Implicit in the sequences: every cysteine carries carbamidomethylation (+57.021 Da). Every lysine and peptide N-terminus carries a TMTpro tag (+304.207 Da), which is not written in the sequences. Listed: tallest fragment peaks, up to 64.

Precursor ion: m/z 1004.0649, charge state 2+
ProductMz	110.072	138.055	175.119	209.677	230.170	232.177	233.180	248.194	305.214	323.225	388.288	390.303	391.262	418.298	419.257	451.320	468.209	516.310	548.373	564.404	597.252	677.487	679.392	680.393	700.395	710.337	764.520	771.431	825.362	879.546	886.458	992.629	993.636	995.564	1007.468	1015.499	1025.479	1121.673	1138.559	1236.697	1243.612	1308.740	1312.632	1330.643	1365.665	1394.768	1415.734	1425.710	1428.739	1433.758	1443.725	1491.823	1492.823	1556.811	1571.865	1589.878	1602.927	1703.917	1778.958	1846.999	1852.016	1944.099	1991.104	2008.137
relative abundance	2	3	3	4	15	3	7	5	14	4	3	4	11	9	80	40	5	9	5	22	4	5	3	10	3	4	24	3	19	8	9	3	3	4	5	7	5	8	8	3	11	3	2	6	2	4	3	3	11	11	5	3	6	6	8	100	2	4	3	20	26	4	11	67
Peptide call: NPPSADELDSIIK
Confidence: 99%
Elemental formula: C76[13C]14H149N17[15N]4O29 | Precursor error: -1.4 ppm | Share of listed intensity explained: 43% | Bonds covered: 12 of 12 | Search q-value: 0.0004 | Measured neutral mass: 2006.115 Da
Annotation: {"305.214": "whole tag", "391.262": "a1", "419.257": "b1", "451.320": "y1", "468.209": "internal PPSAD", "516.310": "b2", "564.404": "y2", "597.252": "internal PPSADE", "677.487": "y3", "700.395": "b4", "764.520": "y4", "771.431": "b5", "879.546": "y5", "886.458": "b6", "992.629": "y6", "993.636": "y6+i", "1015.499": "b7", "1121.673": "y7", "1236.697": "y8", "1243.612": "b9", "1312.632": "b10-H2O", "1330.643": "b10", "1394.768": "y10", "1415.734": "a11", "1425.710": "b11-H2O", "1443.725": "b11", "1491.823": "y11", "1556.811": "b12"}

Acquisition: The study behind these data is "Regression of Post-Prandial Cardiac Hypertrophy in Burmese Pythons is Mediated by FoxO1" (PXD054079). The sample was prepared from Python bivittatus. Experimental condition: material: heart ventricle tissue; mixed: pooled feeding timepoints (TMT multiplex). Cleaved with trypsin. Data were collected on Q Exactive HF-X. These are deconvoluted peaks, so an ion of higher charge, the precursor included, can appear at its 1+ m/z.